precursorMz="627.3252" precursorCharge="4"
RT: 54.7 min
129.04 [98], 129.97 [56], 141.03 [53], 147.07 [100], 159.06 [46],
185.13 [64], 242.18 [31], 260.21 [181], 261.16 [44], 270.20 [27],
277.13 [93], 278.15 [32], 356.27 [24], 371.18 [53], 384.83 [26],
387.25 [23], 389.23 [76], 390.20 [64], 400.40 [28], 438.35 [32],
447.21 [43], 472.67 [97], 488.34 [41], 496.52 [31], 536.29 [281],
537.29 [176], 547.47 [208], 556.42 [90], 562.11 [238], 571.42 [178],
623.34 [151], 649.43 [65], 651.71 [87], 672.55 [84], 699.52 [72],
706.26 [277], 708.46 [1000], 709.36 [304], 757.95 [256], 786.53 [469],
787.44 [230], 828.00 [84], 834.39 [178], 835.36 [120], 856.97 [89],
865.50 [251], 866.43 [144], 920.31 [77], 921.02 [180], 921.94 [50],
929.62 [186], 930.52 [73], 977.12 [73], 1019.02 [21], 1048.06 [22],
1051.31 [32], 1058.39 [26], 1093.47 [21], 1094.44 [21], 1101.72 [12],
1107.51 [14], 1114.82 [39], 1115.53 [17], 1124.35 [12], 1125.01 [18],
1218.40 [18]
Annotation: y1 147.07, y2 260.21, y3 389.23, y4 536.29, y5 649.43, y6 706.26, y8 834.39, b2 185.13, b7++ 387.25, b12++ 708.46, b12+++ 472.67, b13++ 757.95, b14++ 786.53, b16++ 865.50, b18++ 929.62, y1-H2O 129.04, y2-H2O 242.18, y3-H2O 371.18, b15-H2O++ 828.00, b19-H2O++ 977.12, y8 13C 835.36
Matches:
* IASRTDELREEDVGTGAGLFEIK	firm
Mods: none
Matched intensity: 54%
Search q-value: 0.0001
Observed mass: 2505.272 Da

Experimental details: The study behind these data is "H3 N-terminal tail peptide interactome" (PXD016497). Source species: Xenopus laevis. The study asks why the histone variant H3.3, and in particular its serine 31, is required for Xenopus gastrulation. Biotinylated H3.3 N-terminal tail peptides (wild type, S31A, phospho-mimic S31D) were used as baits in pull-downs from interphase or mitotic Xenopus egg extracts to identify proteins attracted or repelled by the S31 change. The sample: material: egg extract; extract: biotinylated H3.3 N-terminal tail peptide pull-down, streptavidin beads. The proteins were cleaved with trypsin. Acquisition details: instrument Orbitrap Fusion, fragmentation HCD. Fragment masses are of low resolution, good to about 0.5 m/z.